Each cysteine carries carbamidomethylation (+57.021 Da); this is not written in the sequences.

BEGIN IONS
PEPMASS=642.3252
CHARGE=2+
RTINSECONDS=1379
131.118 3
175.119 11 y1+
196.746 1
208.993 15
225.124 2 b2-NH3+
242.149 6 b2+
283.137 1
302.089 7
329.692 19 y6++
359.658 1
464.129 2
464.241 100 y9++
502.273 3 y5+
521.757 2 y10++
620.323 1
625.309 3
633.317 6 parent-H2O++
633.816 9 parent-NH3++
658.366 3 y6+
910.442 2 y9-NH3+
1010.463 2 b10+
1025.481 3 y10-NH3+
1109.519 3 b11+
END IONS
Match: LQDGPDRGGNVR 0.99
Modifications: none | Chemical formula: C51H86N20O19 | Monoisotopic mass: 1282.6378 Da | Mass error: -1.5 ppm | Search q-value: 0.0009 | Precursor neutral mass: 1282.636 Da | Order not fixed by the main ion series: L1-Q2, G4-D6, G8-N10

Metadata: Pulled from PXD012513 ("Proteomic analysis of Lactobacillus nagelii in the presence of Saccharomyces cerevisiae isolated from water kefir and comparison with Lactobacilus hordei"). Sample details: organism: Liquorilactobacillus hordei; strain: TMW 1.1822; material: whole culture cells; treatment: none (single culture); time: 10 hour; medium: water kefir medium. Digestion of the proteins employed trypsin. Which instrument and fragmentation? Q Exactive HF and HCD.